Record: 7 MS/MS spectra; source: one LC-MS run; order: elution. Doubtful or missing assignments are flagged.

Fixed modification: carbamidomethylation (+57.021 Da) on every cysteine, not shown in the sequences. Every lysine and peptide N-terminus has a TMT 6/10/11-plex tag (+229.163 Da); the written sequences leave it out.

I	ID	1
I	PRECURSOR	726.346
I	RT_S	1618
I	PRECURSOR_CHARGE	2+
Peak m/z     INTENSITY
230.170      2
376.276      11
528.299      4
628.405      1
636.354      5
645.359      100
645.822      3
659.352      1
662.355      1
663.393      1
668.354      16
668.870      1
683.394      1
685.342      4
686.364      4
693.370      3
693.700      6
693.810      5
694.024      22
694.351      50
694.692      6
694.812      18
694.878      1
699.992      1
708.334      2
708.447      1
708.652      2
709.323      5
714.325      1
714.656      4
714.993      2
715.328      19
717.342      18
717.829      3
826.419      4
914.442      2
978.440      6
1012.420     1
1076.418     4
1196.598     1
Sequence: ATGS[Phospho]SM[Oxidation]TDK (65%); else AT[Phospho]GSSM[Oxidation]TDK (20%)
Organism: Plasmodium falciparum
Fragment assignments (best match): y1 +K = 376.28 | y5 = 826.42 | b8 = 1076.42 | b4-H3PO4 = 528.30 | b8-H3PO4 = 978.44 | b8-CH4SO = 1012.42 | parent-CH4SO^2 = 694.35 | parent-H2O^2 = 717.34 | parent-NH3^2 = 717.83 | cleaved tag = 230.17

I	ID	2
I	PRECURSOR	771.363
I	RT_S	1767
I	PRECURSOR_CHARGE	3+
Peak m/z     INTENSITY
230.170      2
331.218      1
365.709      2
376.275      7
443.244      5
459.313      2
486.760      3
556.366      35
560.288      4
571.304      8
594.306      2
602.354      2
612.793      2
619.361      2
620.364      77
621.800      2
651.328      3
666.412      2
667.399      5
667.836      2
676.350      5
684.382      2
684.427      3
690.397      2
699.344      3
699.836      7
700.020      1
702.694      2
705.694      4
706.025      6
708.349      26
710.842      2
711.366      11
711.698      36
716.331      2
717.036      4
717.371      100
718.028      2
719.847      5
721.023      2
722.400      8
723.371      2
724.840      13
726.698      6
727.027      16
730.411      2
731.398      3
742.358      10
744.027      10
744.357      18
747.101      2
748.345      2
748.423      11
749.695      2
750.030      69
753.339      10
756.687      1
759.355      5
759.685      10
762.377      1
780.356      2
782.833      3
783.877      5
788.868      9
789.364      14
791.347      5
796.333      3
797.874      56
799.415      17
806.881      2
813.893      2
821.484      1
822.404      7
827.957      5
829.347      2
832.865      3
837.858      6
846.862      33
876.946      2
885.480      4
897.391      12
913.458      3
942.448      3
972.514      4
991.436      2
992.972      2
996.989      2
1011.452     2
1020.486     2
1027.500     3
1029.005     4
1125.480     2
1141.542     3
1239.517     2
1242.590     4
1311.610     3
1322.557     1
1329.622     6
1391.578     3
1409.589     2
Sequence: TGGGS[Phospho]LDNNNTSHQPM[Oxidation]K (99%)
Modifications: phosphorylation on S5 and oxidation on M16 | Intensity explained: 54% | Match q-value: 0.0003 | Organism: Plasmodium falciparum
Fragment assignments: y1 +K = 376.28 | y3 +PM[Oxidation] = 620.36 | y4 +Q = 748.42 | y5 +H = 885.48 | y5^2 = 443.24 | y6 +S = 972.51 | y6^2 = 486.76 | y8^2 +NT = 594.31 | y9^2 +N = 651.33 | y10^2 +N = 708.35 | y12^2 +LD = 822.40 | y16^2 = 991.44 | b1 +T = 331.22 | b7 = 897.39 | b9 +NN = 1125.48 | b10 +N = 1239.52 | b13^2 +TSH = 782.83 | b14^2 +Q = 846.86 | y2-CH4SO = 459.31 | y3-CH4SO = 556.37 | y3-H2O = 602.35 | y4-CH4SO = 684.43 | y4-H2O = 730.41 | y4-NH3 = 731.40 | y5-CH4SO = 821.48 | y10-CH4SO^2 = 676.35 | y10-H2O^2 = 699.34 | y10-NH3^2 = 699.84 | y12-NH3^2 = 813.89 | y16-H3PO4^2 = 942.45 | b5-H3PO4 = 571.30 | b6-H3PO4 = 684.38 | b7-H3PO4 = 799.42 | b8-H3PO4 = 913.46 | b9-H3PO4 = 1027.50 | b10-H3PO4 = 1141.54 | b11-H3PO4 = 1242.59 | b11-H2O = 1322.56 | b12-H3PO4 = 1329.62 | b12-H2O = 1409.59 | b14-H3PO4^2 = 797.87 | b14-H2O^2 = 837.86 | parent-CH4SO^3 = 750.03 | cleaved tag = 230.17

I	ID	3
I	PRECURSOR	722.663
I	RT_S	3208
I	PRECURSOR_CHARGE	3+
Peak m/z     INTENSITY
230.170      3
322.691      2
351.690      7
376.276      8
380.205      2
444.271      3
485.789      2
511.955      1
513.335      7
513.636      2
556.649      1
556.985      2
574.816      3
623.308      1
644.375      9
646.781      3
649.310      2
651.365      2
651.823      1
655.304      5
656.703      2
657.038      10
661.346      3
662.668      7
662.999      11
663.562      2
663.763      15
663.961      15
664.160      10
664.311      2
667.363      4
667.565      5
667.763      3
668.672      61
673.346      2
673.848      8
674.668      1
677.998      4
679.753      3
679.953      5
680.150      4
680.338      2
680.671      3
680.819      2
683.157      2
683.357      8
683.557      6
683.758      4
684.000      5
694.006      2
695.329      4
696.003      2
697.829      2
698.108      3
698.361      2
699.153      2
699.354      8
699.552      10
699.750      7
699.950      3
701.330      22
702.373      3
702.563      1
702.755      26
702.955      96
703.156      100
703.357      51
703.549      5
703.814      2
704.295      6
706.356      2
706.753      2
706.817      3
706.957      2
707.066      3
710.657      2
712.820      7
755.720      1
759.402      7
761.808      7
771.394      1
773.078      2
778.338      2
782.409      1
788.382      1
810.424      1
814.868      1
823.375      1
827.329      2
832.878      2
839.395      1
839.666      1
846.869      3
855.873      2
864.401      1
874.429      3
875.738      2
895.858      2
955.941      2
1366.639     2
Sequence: NRSDS[Phospho]M[Oxidation]YLDDMHK (90%)
Modifications: phosphorylation on S5 and oxidation on M6 | Intensity explained: 16% | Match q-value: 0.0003 | Organism: Plasmodium falciparum
Fragment assignments: y1 +K = 376.28 | y2 +H = 513.34 | y3 +M = 644.38 | y3^2 = 322.69 | y4 +D = 759.40 | y4^2 = 380.21 | y5 +D = 874.43 | y8^2 +M[Oxidation]YL = 649.31 | b4 = 702.37 | b4^2 = 351.69 | b8^2 = 646.78 | b9^2 +D = 704.30 | b10^2 +D = 761.81 | b11^2 +M = 827.33 | b12^2 +H = 895.86 | y9-H3PO4 = 1366.64 | b5-H3PO4 = 771.39 | b9-H3PO4^2 = 655.30 | b10-H3PO4^2 = 712.82 | b11-H3PO4^2 = 778.34 | b12-H3PO4^2 = 846.87 | parent-CH4SO^3 = 701.33 | cleaved tag = 230.17

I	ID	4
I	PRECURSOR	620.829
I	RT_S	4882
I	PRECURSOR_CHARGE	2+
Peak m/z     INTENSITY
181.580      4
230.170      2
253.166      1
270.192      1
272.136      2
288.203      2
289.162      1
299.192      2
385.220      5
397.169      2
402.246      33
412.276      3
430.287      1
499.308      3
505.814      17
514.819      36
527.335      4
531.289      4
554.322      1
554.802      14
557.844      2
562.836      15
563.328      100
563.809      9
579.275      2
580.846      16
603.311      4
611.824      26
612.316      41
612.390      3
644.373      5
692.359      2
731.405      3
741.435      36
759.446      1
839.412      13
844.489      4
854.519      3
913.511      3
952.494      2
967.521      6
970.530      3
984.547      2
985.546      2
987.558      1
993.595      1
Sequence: S[Phospho]LSIELRN (99%)
Modifications: phosphorylation on S1 | Intensity explained: 51% | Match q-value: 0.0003 | Organism: Plasmodium falciparum
Fragment assignments: y2 +RN = 289.16 | y3 +L = 402.25 | y4 +E = 531.29 | y5 +I = 644.37 | y6 +S = 731.41 | y7 +L = 844.49 | b1 +S[Phospho] = 397.17 | b5 = 839.41 | b6 +L = 952.49 | b7^2 +R = 554.80 | y2-NH3 = 272.14 | y3-NH3 = 385.22 | b2-H3PO4 = 412.28 | b3-H3PO4 = 499.31 | b3-H2O = 579.28 | b4-H3PO4 = 612.39 | b4-H2O = 692.36 | b5-H3PO4 = 741.44 | b6-H3PO4 = 854.52 | b7-H3PO4^2 = 505.81 | parent-H2O^2 = 611.82 | parent-NH3^2 = 612.32 | int LR = 270.19 | cleaved tag = 230.17

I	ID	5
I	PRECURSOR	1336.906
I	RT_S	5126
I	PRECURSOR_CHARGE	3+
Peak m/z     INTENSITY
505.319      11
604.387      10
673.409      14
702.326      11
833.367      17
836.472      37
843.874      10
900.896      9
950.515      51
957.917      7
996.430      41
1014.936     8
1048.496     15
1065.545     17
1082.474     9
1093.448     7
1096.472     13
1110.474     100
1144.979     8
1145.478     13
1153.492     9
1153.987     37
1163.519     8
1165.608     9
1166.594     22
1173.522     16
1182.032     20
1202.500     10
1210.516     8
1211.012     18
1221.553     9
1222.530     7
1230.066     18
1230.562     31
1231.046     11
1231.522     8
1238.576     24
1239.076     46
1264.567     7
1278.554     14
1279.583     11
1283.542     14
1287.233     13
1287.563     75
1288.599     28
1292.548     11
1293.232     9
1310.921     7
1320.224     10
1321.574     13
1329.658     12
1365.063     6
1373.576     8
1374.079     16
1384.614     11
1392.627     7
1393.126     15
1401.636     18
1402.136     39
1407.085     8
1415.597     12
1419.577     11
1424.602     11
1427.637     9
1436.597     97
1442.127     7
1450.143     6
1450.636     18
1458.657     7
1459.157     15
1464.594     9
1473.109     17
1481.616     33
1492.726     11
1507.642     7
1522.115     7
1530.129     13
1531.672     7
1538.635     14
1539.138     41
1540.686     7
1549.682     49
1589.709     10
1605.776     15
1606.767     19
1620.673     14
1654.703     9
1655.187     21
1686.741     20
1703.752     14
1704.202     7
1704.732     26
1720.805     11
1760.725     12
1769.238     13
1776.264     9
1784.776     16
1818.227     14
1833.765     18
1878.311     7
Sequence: DNENMYNPNDIHNNNYNNYYTNNYS[Phospho]VEK (99%)
Modifications: phosphorylation on S25 | Intensity explained: 45% | Organism: Plasmodium falciparum
Fragment assignments: y2 +EK = 505.32 | y3 +V = 604.39 | y6 +NYS[Phospho] = 1048.50 | y10 = 1589.71 | y11 +N = 1703.75 | y21^2 = 1450.14 | b4 = 702.33 | b5 +M = 833.37 | b6 +Y = 996.43 | b7 +N = 1110.47 | b9 +PN = 1321.57 | b10 +D = 1436.60 | b11 +I = 1549.68 | b12 +H = 1686.74 | b12^2 = 843.87 | b13^2 +N = 900.90 | b14^2 +N = 957.92 | b15^2 +N = 1014.94 | b16^2 +Y = 1096.47 | b17^2 +N = 1153.49 | b18^2 +N = 1210.52 | b20^2 +YY = 1373.58 | y4-H3PO4 = 673.41 | y5-H3PO4 = 836.47 | y6-H3PO4 = 950.52 | y8-H3PO4 = 1165.61 | y11-H3PO4 = 1605.78 | y18-NH3^2 = 1278.55 | b7-NH3 = 1093.45 | b10-NH3 = 1419.58 | b11-H2O = 1531.67 | b17-NH3^2 = 1144.98 | b19-NH3^2 = 1283.54 | b20-NH3^2 = 1365.06 | b21-NH3^2 = 1415.60 | a7 = 1082.47 | b17-NH3^2 isotope = 1145.48 | b18^2 isotope = 1211.01 | b20^2 isotope = 1374.08 | y21^2 isotope = 1450.64 | y11-H3PO4 isotope = 1606.77

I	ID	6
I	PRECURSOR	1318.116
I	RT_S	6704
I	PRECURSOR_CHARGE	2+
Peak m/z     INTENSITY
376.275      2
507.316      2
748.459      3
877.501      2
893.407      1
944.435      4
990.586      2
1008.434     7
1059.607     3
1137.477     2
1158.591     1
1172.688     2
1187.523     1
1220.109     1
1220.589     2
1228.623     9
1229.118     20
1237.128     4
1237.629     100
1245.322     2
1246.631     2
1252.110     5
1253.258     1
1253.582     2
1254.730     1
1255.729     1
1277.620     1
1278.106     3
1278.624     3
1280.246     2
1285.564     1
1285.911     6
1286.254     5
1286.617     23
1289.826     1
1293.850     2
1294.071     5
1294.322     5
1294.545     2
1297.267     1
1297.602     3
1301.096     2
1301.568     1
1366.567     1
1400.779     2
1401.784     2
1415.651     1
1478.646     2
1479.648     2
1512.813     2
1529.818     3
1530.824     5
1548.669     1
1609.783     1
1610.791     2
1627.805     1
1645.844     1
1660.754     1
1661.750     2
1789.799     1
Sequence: VM[Oxidation]QCEDENNLS[Phospho]IEQIMK (90%)
Modifications: oxidation on M2 and phosphorylation on S11 | Intensity explained: 20% | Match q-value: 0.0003 | Organism: Plasmodium falciparum
Fragment assignments: y1 +K = 376.28 | y2 +M = 507.32 | y4 +QI = 748.46 | y5 +E = 877.50 | y6 +I = 990.59 | y11 = 1627.81 | b5 = 893.41 | b6 +D = 1008.43 | b7 +E = 1137.48 | b10 +NNL = 1478.65 | y7-H3PO4 = 1059.61 | y8-H3PO4 = 1172.69 | y10-H3PO4 = 1400.78 | y11-H3PO4 = 1529.82 | y11-H2O = 1609.78 | b6-CH4SO = 944.44 | b8-CH4SO = 1187.52 | b9-CH4SO = 1301.57 | b12-H3PO4 = 1660.75 | b13-H3PO4 = 1789.80 | y10-H3PO4 isotope = 1401.78 | b10 isotope = 1479.65 | y11-H3PO4 isotope = 1530.82 | y11-H2O isotope = 1610.79 | b12-H3PO4 isotope = 1661.75

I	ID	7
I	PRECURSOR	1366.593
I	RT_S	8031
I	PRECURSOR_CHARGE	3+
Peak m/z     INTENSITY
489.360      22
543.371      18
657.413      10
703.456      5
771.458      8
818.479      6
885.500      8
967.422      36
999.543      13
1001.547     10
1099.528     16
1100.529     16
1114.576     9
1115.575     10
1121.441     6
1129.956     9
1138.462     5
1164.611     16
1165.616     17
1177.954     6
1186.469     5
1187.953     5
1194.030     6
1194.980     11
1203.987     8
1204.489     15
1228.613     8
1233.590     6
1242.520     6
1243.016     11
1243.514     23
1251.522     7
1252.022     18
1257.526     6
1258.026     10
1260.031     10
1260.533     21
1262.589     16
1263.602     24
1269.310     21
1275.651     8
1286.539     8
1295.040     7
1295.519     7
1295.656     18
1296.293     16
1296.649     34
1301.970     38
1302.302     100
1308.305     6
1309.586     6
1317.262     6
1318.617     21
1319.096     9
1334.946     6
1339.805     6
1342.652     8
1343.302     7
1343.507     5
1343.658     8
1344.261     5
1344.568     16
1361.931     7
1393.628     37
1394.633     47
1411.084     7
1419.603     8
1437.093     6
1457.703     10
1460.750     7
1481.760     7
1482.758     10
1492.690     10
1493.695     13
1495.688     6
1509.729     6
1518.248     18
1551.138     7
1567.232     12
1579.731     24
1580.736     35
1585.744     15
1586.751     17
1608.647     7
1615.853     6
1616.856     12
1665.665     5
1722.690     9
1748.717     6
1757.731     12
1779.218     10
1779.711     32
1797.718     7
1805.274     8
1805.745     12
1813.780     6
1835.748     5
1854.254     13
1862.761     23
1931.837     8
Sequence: SIINNNNDNNNEDDDDNDMLSVMYS[Phospho]NDDVIK (99%)
Modifications: phosphorylation on S25 | Intensity explained: 37% | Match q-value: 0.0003 | Organism: Plasmodium falciparum
Fragment assignments: y2 +IK = 489.36 | y4 +DV = 703.46 | y5 +D = 818.48 | y7 +S[Phospho]N = 1099.53 | y8 +Y = 1262.59 | y9 +M = 1393.63 | y10 +V = 1492.69 | y11 +S = 1579.73 | b3 +SII = 543.37 | b4 +N = 657.41 | b5 +N = 771.46 | b6 +N = 885.50 | b7 +N = 999.54 | b8 +D = 1114.58 | b9 +N = 1228.61 | b10 +N = 1342.65 | b12 +NE = 1585.74 | y7-H3PO4 = 1001.55 | y8-H3PO4 = 1164.61 | y9-H3PO4 = 1295.66 | y11-H3PO4 = 1481.76 | y7 isotope = 1100.53 | b8 isotope = 1115.58 | y8-H3PO4 isotope = 1165.62 | y8 isotope = 1263.60 | b10 isotope = 1343.66 | y9 isotope = 1394.63 | y11-H3PO4 isotope = 1482.76 | y10 isotope = 1493.70 | y11 isotope = 1580.74 | b12 isotope = 1586.75

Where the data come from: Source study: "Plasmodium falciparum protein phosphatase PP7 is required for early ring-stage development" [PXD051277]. Sample: Plasmodium falciparum 3D7. Experimental condition: strain: 3D7 DiCre PP7-HA:loxP; material: schizonts (saponin-lysed parasite pellet); medium: RPMI 1640 with Albumax II in human erythrocytes; extract: SMOAC phosphopeptide enrichment, basic reversed-phase fractionation; tmt channels: vehicle (DMSO) vs rapamycin-induced PP7 disruption, 5 each; fraction: fraction 4. The proteins were cleaved with trypsin. Setup: Orbitrap Eclipse, CID.